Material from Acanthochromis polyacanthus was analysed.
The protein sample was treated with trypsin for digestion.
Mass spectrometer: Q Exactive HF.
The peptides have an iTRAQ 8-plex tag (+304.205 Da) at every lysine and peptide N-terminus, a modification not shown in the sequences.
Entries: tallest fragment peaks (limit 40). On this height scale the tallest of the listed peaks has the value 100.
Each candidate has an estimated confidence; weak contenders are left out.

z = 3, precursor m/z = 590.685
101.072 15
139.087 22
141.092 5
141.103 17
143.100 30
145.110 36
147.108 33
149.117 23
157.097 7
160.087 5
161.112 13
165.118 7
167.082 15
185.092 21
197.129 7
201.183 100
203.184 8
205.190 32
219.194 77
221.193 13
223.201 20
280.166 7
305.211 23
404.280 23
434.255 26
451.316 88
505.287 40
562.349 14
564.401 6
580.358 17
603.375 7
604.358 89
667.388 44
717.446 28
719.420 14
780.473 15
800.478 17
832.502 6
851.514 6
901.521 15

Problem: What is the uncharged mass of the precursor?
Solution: Multiplying (m/z − 1.00728) by 3 gives a neutral mass of 1769.033 Da.

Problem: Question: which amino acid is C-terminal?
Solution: K = lysine.

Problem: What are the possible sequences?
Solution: EAVLTTALSEK
Reliability: near certain, 99%
Alternatives: none

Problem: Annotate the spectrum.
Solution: 604.36 b3, 451.32 y1, 667.39 y3, 505.29 b2, 717.45 b4, 434.26 b1, 305.21 tag ion, 800.48 b5-H2O, 580.36 y2, 780.47 y4, 901.52 b6-H2O, 562.35 y2-H2O, 851.51 y5